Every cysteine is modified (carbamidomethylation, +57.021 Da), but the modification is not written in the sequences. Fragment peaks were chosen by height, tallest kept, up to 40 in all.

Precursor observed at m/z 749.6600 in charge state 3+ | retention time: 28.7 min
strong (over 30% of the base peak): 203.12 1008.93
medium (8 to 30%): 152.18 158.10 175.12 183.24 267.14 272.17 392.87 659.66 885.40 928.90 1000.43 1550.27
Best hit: MVCSSTCYRAETNTGQEPR 90%
Mass error: +3.0 ppm
Bonds covered: 4 of 18
Source protein: Serine--tRNA ligase, mitochondrial (SARS2, Q9NP81)
Observed mass: 2245.958 Da
Stretches of unproven order: M1-V2, C3-S4, S5-E17
Interpreted peaks:
y1 +R: 175.12
y2 +P: 272.17
y15 2+: 885.40
y17 2+ +CS: 1008.93
a2: 203.12

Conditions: Source species: Homo sapiens. Experimental condition: run type: fraction series; material: kidney cortex biopsy, pooled; fraction: gel slice 13. For digestion, trypsin was used. Recorded on Q Exactive HF.